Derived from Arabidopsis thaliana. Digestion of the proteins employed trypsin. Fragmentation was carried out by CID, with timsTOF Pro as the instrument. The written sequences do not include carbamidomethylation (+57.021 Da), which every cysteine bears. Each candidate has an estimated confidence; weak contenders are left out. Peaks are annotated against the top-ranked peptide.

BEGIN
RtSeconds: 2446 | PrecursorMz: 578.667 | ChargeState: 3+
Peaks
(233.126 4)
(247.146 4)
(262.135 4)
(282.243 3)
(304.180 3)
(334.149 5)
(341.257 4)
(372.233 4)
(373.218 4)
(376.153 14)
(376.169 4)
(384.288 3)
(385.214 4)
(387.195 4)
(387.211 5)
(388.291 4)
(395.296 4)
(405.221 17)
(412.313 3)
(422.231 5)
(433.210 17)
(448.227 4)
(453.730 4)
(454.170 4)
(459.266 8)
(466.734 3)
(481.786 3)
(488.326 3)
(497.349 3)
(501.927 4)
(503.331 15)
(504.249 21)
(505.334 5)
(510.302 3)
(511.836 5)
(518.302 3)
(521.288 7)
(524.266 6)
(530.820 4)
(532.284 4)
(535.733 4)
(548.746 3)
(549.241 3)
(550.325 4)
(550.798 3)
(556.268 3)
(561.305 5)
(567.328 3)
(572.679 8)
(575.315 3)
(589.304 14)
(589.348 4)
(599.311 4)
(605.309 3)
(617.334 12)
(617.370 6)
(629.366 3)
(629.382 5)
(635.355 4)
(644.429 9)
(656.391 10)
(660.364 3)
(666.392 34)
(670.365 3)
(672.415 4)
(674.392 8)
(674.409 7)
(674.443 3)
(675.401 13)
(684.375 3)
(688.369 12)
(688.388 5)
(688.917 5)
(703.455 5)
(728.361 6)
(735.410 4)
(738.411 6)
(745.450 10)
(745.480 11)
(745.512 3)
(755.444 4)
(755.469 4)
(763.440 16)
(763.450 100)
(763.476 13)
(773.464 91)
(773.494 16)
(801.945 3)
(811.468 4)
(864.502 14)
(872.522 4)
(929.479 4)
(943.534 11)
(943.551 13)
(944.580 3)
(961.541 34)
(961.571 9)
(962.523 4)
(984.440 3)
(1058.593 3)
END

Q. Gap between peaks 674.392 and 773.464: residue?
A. Observed difference: 99.072. Matching residue: valine (V). Residue mass: 99.068.

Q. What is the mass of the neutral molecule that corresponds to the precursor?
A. 1732.979 Da = 3 × (m/z − 1.00728).

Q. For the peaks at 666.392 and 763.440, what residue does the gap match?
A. It works out to 97.048, which fits proline (P) (residue mass 97.053).

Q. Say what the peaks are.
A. {"773.46": "b7", "961.54": "y8", "666.39": "y5", "504.25": "int. PYDK", "433.21": "int. VFEG", "763.44": "y6", "376.15": "int. PYD", "688.37": "y12-18(2+)", "617.33": "int. PYDKI", "943.53": "y8-18", "674.39": "b6", "617.37": "b5", "341.26": "b3", "373.22": "y6-18(2+)", "388.29": "y3", "755.44": "b7-18", "488.33": "b4"}

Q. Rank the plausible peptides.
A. LKVFEGVPTPYDKIK
Confidence in the match: almost certain

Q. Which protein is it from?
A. Large ribosomal subunit protein uL13z (RPL13AA, Q9SFU1), residues 107 to 121; it is shared, with other genes numbering 2.

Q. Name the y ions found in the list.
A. y3, y5, y6 and y8.

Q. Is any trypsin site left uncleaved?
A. The peptide has 2, after K2 and K13.